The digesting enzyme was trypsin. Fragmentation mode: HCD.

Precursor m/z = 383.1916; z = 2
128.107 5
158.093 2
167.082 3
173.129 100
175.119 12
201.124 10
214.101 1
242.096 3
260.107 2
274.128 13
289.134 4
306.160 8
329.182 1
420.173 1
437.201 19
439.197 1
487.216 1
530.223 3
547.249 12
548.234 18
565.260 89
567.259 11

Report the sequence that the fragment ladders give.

The precursor is at m/z 383.1916, its charge is 2+, and its neutral mass is 764.369 Da.

For the y series, read from the C-terminus and start from water plus a proton (19.018):
y1 175.119: +156.101 = R
y2 306.160: +131.041 = M
y3 437.201: +131.041 = M
y4 565.260: +128.059 = Q
The whole peptide (MH+) lies 200.12 above the last y ion, matching tentatively L/I + S, or T + V, order unknown

Take a proton (1.007) as the start and read the b series from the N-terminus:
b2 201.124: +200.117 = tentatively L/I + S, or T + V, order unknown
b3 329.182: +128.058 = Q
Mass difference, last b ion to MH+ minus H2O: 418.18 = residues not identified by this step

Reading, N- to C-terminus: [200.117 Da]QMMR (unresolved stretches are given as masses).

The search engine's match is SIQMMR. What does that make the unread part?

The gap of 200.117 is SI, calculated 200.116.
The whole peptide comes to 764.367 Da, against 764.369 measured.

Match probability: 95%
Ion assignments:
158.093	y1-NH3
173.129	a2
175.119	y1
201.124	b2
260.107	internal-QM
289.134	y2-NH3
306.160	y2
329.182	b3
420.173	y3-NH3
437.201	y3
547.249	y4-H2O
548.234	y4-NH3
565.260	y4